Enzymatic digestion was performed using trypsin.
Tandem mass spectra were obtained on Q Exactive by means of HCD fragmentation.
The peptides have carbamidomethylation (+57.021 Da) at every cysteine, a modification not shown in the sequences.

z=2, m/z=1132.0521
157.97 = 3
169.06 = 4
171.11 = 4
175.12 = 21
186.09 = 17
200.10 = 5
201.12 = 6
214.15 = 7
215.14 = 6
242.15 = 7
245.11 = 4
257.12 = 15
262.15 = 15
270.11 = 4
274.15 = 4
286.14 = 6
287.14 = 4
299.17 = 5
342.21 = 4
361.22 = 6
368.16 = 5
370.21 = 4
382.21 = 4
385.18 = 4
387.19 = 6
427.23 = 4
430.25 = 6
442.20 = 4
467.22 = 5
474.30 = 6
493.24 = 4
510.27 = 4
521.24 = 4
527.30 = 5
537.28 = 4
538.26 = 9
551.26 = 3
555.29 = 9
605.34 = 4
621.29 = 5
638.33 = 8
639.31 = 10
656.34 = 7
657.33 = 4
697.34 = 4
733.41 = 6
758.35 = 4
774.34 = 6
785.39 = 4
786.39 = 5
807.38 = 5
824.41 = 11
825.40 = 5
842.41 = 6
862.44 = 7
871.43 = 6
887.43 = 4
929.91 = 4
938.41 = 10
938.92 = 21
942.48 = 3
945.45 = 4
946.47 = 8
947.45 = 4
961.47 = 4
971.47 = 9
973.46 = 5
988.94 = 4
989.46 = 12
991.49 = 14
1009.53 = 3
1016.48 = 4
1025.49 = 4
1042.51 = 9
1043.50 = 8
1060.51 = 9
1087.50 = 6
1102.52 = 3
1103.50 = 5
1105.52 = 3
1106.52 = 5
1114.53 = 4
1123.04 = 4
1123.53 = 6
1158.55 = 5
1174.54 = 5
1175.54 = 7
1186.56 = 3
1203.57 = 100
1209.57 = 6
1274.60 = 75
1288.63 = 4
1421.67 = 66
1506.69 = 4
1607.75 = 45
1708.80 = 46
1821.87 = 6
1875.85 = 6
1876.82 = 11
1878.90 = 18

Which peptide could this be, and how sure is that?
GQAQGLTWFAPDEEQMLVSR (99%)

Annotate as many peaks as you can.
[(1203.57, "y10"), (1274.60, "y11"), (1421.67, "y12"), (1708.80, "y14"), (1607.75, "y13"), (175.12, "y1"), (1878.90, "y16"), (186.09, "b2"), (257.12, "b3"), (262.15, "y2"), (991.49, "y8"), (824.41, "b8-18"), (639.31, "b7-17"), (538.26, "b6-17"), (971.47, "b9-18"), (555.29, "b6"), (1060.51, "b10"), (1042.51, "b10-18"), (638.33, "b7-18"), (1043.50, "b10-17"), (862.44, "y7"), (656.34, "b7"), (361.22, "y3"), (1821.87, "y15"), (474.30, "y4"), (215.14, "int LT"), (733.41, "y6"), (842.41, "b8"), (1123.53, "prec-17^2+"), (200.10, "int QA"), (1106.52, "y9"), (299.17, "int QGL"), (368.16, "b4-17"), (527.30, "a6"), (169.06, "b2-17"), (537.28, "b6-18"), (605.34, "y5"), (171.11, "int GL"), (385.18, "b4"), (370.21, "int AQGL"), (442.20, "b5"), (1123.04, "prec-18^2+")]

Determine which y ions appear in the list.
y1, y2, y3, y4, y5, y6, y7, y8, y9, y10, y11, y12, y13, y14, y15 and y16.

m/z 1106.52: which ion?
m/z 1106.52 corresponds to y9, i.e. the last 9 residues (DEEQMLVSR), charge 1+.

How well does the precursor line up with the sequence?
+6.9 ppm, based on a calculated m/z of 1132.0442.

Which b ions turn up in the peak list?
b2, b3, b4, b5, b6, b7, b8 and b10.